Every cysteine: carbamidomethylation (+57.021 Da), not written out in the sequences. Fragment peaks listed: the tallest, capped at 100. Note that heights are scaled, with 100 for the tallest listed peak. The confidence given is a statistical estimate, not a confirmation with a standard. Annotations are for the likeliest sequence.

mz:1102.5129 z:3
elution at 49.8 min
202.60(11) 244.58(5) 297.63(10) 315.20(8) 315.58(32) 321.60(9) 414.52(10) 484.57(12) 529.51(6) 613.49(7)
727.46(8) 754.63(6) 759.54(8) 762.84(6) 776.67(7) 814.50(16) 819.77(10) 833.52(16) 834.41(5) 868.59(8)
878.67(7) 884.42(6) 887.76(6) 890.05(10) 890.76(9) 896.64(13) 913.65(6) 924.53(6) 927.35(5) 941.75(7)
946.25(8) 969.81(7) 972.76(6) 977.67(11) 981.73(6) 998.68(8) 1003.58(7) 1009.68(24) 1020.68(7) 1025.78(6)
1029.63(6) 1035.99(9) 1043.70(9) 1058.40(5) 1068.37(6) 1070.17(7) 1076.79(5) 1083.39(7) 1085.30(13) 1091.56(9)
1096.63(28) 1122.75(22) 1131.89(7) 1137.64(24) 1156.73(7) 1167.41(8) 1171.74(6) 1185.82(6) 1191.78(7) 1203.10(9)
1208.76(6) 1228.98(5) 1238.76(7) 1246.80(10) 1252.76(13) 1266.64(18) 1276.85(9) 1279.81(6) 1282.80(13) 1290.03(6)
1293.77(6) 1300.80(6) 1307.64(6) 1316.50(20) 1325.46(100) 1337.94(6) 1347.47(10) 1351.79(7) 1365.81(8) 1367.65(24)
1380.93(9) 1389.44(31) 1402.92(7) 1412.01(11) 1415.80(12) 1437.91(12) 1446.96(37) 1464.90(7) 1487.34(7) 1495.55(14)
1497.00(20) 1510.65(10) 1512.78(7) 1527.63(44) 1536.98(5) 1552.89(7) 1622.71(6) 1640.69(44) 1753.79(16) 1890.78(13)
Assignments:
484.57 → y4+
613.49 → y5+ +E
727.46 → y6+ +N
814.50 → y7+ +S
977.67 → y8+ +Y
1137.64 → y9+ +C
1266.64 → y10+ +E
1367.65 → y11+ +T
1527.63 → y12+ +C
1640.69 → y13+ +L
1753.79 → y14+ +L
1890.78 → y15+ +H
946.25 → y15++
1003.58 → y16++ +D
1068.37 → y17++ +E
1203.10 → y20++ +AAK
1276.85 → y21++ +F
1325.46 → y22++ +P
1389.44 → y23++ +K
1446.96 → y24++ +D
315.58 → b3+ +NSL
414.52 → b4+ +V
529.51 → b5+ +D
754.63 → b7+ +KP
972.76 → b9+ +FA
1043.70 → b10+ +A
1171.74 → b11+ +K
1300.80 → b12+ +E
1415.80 → b13+ +D
833.52 → b15++ +HL
890.05 → b16++ +L
1020.68 → b18++ +CT
1085.30 → b19++ +E
1246.80 → b21++ +CY
1347.47 → b23++ +SN
1412.01 → b24++ +E
1536.98 → b26++ +YS
1510.65 → y12-NH3+
1622.71 → y13-H2O+
868.59 → y14-H2O++
1437.91 → y24-H2O++
1487.34 → y25-H2O++
1282.80 → b12-H2O+
1096.63 → p-H2O+++
Top hit: NSLVDKPFAAKEDHLLCTECYSNEYSSK - very high
Molecular formula: C142H217N37O50S2 | Share of listed intensity explained: 60% | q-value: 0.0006 | From protein: Four and a half LIM domains protein 2 (FHL2, A0A6J0STJ7) | Residues whose order the peaks leave open: N1-L3, Y25-S26, S27-K28

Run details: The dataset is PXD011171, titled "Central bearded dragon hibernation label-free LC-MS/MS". The sample was prepared from Pogona vitticeps. Protein digestion was performed with trypsin. Acquired on Orbitrap Fusion Lumos. Fragment m/z values are accurate only to about 0.5.